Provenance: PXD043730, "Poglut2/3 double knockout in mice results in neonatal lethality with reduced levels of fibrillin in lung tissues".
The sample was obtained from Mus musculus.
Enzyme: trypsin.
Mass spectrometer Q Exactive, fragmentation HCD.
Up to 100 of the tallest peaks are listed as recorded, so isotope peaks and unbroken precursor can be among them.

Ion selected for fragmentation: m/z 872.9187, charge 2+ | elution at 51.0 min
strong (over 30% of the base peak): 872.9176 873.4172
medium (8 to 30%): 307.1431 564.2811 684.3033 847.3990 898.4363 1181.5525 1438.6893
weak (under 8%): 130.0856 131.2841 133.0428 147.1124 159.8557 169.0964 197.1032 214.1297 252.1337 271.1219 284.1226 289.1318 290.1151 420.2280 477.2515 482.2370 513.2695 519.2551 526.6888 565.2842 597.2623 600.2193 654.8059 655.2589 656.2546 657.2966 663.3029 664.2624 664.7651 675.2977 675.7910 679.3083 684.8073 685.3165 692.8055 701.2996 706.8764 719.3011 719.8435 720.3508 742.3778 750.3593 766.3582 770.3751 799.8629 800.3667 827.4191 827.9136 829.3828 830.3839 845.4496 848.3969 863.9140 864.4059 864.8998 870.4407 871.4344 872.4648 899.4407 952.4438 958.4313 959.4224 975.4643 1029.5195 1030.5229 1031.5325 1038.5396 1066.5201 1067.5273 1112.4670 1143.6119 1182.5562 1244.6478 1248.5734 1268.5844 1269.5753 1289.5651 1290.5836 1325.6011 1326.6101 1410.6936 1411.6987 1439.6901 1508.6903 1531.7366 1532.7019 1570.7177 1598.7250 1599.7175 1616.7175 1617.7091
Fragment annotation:
147.1124,y1 +K
307.1431,y2 +C(+57.02)
420.2280,y3 +L
477.2515,y4 +G
564.2811,y5 +S
679.3083,y6 +D
847.3990,y8 +PA
975.4643,y9 +Q
1248.5734,y11 +C(+57.02)L
766.3582,y13^2 +PW
214.1297,b2 +GR
657.2966,b5 +PWC(+57.02)
770.3751,b6 +L
898.4363,b7 +Q
1066.5201,b9 +PA
1181.5525,b10 +D
1268.5844,b11 +S
1325.6011,b12 +G
663.3029,b12^2
1438.6893,b13 +L
719.8435,b13^2
1598.7250,b14 +C(+57.02)
799.8629,b14^2
130.0856,y1-NH3
289.1318,y2-H2O
290.1151,y2-NH3
829.3828,y8-H2O
958.4313,y9-NH3
197.1032,b2-NH3
742.3778,a6
870.4407,a7
1410.6936,a13
1570.7177,a14
863.9140,p-H2O^2
872.9176,p^2
169.0964,int PA
284.1226,int PAD
685.3165,int PWC(+57.02)LQ
133.0428,Imm-C(cam)
565.2842,y5 13C
720.3508,b13^2 13C
800.3667,b14^2 13C
830.3839,y8-H2O 13C
848.3969,y8 13C
873.4172,p^2 13C
899.4407,b7 13C
1067.5273,b9 13C
1182.5562,b10 13C
1326.6101,b12 13C
1411.6987,a13 13C
1439.6901,b13 13C
1599.7175,b14 13C
Top candidate: GRPWC(+57.02)LQPADSGLC(+57.02)K (0.99)
PTMs: carbamidomethylation on C5 and carbamidomethylation on C14
Chemical formula: C74H117N23O22S2
Matched intensity: 79%
Cleavages seen: 11 of 14
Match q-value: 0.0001
Source protein: Tissue factor pathway inhibitor (Tfpi, O54819)
Neutral mass: 1743.823 Da